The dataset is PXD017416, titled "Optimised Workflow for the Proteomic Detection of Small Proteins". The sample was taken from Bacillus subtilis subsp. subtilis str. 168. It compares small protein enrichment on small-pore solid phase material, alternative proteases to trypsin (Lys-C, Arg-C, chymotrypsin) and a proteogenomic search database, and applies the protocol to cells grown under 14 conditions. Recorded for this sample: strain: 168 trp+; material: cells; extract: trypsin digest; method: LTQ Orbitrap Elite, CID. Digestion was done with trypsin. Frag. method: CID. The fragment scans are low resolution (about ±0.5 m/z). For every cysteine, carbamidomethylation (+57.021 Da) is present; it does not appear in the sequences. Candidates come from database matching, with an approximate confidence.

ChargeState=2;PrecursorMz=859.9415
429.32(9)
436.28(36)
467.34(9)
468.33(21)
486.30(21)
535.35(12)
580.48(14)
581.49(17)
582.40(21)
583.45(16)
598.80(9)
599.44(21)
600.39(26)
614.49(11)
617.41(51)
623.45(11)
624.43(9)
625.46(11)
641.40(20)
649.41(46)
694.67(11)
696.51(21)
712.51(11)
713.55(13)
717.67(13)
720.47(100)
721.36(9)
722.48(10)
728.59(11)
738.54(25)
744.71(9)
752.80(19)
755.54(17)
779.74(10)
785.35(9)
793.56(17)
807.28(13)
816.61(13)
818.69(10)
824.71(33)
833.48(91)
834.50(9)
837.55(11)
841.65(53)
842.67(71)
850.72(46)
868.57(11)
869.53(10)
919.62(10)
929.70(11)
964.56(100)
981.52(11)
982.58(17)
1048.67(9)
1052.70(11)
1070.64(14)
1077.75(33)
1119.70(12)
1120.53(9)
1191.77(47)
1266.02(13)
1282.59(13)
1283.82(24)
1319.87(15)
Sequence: LTANQNLMIANVSSDK
Confidence: firm
Modifications: none
Molecular formula: C71H123N21O26S
Calculated mass: 1717.8669 Da
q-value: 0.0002
From protein: Sulfite reductase [NADPH] hemoprotein beta-component (cysI, O32213)
Location: 392-407
Neutral mass: 1717.868 Da
Order not fixed by the main ion series: L1-A3, S13-K16
Fragment annotation: 964.56 [y9]; 720.47 [y7]; 833.48 [y8]; 1191.77 [y11]; 649.41 [y6]; 850.72 [parent-H2O++]; 436.28 [y4]; 1077.75 [y10]; 738.54 [b7-NH3]; 1283.82 [b12]; 755.54 [b7]; 982.58 [b9-NH3]; 1319.87 [y12]; 1070.64 [b10]; 717.67 [y13++]; 535.35 [y5]; 614.49 [a6]; 625.46 [b6-NH3]; 868.57 [b8-H2O]; 981.52 [b9-H2O]; 1052.70 [b10-H2O]; 721.36 [y7 isotope]; 834.50 [y8 isotope]